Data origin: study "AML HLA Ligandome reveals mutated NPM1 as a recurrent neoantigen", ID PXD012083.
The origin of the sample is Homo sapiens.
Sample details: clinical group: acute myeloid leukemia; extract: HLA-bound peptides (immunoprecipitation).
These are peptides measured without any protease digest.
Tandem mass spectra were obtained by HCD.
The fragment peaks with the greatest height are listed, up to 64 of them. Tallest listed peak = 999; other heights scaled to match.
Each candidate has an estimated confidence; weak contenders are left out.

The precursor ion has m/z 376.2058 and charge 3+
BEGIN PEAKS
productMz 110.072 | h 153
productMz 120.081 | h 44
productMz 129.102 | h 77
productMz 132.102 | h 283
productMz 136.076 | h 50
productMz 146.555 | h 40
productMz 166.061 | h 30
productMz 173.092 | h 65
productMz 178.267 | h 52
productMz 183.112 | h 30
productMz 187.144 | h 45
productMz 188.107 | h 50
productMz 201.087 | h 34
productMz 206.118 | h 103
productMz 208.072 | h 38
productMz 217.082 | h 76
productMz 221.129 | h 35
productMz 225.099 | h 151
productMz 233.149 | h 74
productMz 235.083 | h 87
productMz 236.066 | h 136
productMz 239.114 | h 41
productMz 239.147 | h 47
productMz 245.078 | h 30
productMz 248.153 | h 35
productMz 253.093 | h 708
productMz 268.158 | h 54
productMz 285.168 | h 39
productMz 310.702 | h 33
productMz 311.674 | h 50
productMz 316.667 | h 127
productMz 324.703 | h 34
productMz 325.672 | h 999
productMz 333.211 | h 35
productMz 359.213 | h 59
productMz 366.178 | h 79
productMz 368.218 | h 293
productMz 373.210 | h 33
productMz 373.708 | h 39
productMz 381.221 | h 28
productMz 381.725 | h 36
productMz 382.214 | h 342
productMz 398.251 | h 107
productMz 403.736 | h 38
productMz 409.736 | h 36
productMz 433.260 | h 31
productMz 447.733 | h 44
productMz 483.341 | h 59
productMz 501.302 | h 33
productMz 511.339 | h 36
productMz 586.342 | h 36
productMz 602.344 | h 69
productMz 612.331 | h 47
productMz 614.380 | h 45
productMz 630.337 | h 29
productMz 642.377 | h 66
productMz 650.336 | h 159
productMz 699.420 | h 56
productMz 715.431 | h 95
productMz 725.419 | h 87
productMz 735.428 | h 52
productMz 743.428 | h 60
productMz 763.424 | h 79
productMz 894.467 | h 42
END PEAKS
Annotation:
132.102  y1
233.149  y2
381.221  y6++
253.093  b2
366.178  b3
650.336  b5
325.672  b5++
763.424  b6
382.214  b6++
894.467  b7
447.733  b7++
743.428  y6-H2O
235.083  b2-H2O
316.667  b5-H2O++
373.210  b6-H2O++
225.099  a2
735.428  a6
285.168  internal-QR
398.251  internal-IQR
511.339  internal-IQRI
110.072  immonium H
Candidate: DHIQRIMTL
Chance of being right: 99%
Molecular formula: C48H83N15O14S
Error: -0.8 ppm
Intensity explained: 60%
Observed mass: 1125.596 Da
Order not fixed by the main ion series: D1-H2, Q4-R5